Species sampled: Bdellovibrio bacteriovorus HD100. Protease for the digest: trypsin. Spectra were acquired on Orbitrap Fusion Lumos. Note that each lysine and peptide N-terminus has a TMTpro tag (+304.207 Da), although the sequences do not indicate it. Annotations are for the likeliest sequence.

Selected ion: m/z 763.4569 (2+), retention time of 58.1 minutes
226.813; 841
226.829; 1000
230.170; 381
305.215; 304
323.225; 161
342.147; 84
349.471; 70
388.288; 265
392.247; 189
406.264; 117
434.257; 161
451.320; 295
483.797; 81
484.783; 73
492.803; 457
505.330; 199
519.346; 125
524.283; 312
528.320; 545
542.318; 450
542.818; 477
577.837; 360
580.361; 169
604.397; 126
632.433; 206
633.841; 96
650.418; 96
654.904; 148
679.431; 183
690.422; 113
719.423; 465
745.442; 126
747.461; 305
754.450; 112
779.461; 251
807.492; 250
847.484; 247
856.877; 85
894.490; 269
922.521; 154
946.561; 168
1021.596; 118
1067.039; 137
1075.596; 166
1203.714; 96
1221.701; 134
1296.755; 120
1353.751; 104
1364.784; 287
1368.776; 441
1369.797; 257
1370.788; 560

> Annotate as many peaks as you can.
m/z 451.320: y1 +K
m/z 580.361: y2 +E
m/z 679.431: y3 +V
m/z 807.492: y4 +Q
m/z 922.521: y5 +D
m/z 1021.596: y6 +V
m/z 392.247: b1 +S
m/z 505.330: b2 +I
m/z 604.397: b3 +V
m/z 719.423: b4 +D
m/z 847.484: b5 +Q
m/z 946.561: b6 +V
m/z 1075.596: b7 +E
m/z 754.450: precursor-H2O++
m/z 305.215: whole tag

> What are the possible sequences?
SIVDQVEK, confident

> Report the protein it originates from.
Succinate-semialdehyde dehydrogenase (NADP+) (gabD, Q6MLS9), residues 304 to 311.